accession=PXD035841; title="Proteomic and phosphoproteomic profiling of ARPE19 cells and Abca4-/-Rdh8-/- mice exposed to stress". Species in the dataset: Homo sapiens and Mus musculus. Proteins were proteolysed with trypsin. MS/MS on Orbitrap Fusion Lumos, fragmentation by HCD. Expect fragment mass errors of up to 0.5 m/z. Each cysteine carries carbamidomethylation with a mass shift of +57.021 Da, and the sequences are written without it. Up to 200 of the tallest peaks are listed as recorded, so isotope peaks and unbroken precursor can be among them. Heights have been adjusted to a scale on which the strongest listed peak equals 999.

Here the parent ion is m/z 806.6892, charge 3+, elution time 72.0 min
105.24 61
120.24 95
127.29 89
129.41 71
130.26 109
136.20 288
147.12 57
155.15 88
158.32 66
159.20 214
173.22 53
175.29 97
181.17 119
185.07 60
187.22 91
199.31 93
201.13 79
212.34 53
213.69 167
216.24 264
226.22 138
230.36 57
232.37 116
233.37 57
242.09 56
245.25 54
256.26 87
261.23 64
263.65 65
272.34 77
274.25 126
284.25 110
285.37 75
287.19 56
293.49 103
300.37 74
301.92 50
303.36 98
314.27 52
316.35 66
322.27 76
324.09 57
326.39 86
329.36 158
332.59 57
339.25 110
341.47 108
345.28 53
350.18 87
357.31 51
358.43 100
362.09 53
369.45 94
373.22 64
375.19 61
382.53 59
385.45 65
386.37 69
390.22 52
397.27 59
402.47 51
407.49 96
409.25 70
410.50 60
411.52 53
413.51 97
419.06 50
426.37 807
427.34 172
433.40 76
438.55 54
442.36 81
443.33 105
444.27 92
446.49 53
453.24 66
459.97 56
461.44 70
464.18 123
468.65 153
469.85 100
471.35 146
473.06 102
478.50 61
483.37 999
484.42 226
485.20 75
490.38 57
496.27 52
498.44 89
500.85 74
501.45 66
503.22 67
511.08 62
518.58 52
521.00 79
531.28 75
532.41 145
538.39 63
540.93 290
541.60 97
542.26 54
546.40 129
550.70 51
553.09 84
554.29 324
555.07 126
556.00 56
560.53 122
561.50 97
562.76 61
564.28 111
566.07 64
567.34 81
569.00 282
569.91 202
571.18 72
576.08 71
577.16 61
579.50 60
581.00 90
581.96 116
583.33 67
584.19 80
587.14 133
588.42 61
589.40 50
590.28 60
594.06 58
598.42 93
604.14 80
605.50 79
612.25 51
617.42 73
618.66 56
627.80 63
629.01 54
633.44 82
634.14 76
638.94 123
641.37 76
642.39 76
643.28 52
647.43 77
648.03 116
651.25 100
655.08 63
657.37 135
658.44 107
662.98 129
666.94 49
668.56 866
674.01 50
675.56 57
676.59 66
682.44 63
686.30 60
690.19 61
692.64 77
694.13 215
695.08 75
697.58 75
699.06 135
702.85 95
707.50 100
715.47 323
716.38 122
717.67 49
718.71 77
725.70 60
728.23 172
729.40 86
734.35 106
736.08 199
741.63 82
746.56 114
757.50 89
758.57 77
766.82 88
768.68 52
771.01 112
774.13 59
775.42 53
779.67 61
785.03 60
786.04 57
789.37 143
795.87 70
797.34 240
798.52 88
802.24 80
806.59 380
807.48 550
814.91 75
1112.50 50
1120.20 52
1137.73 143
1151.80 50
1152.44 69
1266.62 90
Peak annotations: 136.20 -> imm(Y); 159.20 -> imm(W); 175.29 -> y1; 216.24 -> b2; 232.37 -> y2; 303.36 -> b3; 329.36 -> y3; 426.37 -> y4; 427.34 -> y4 M+1; 471.35 -> b4-H2O; 483.37 -> y5; 484.42 -> y5 M+1; 554.29 -> y6; 657.37 -> b6-H2O; 668.56 -> y7; 715.47 -> y13^2; 746.56 -> b7; 797.34 -> y8; 798.52 -> y8 M+1; 1137.73 -> y11; 1266.62 -> y12
Likeliest peptide: SQSWDAAGWYEGPWENAGPPGR
P(correct): 0.99
Modified residues: none; Calculated monoisotopic mass: 2417.0461 Da; Bonds covered: 14 of 21; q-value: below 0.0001; Order taken from the database: S1-Q2, W4-A7, G8-W9, G12-W14